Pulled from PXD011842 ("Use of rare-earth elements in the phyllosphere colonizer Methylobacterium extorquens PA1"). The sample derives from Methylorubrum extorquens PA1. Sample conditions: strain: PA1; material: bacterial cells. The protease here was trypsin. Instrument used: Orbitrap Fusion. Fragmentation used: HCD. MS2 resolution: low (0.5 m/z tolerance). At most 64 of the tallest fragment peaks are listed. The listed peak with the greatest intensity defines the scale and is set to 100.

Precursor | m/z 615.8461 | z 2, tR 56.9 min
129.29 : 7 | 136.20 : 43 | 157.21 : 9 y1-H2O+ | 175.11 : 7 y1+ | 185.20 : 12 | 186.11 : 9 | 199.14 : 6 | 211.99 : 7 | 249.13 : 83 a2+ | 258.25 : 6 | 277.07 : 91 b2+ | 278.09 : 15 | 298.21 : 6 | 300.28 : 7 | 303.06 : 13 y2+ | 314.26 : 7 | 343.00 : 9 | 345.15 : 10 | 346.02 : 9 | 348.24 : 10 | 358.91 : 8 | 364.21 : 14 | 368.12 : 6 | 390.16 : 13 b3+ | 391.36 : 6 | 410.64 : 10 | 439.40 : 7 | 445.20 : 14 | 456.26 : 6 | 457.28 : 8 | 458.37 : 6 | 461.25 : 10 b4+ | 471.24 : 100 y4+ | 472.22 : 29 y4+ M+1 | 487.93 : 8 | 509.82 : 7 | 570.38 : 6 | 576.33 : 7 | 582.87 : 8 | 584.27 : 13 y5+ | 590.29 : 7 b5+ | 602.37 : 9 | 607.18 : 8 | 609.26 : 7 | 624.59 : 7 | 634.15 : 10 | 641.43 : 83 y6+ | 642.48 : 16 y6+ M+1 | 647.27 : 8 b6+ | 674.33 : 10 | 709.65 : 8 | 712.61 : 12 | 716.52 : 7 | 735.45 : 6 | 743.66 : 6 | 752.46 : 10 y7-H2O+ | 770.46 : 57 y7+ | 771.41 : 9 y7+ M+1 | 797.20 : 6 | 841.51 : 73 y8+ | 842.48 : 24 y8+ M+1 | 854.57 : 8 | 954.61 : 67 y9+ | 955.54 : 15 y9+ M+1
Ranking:
- YLLAEGLPAQR | 99%
Modified residues: none; Chemical formula: C56H91N15O16; Theoretical neutral mass: 1229.6768 Da; Mass error: +0.7 ppm; Cleavages seen: 8 of 10; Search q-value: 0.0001; Protein: UDP-N-acetylglucosamine 2-epimerase (TK0001_1609, A0A2N9ALI2); Order not fixed by the main ion series: Y1-L2, P8-A9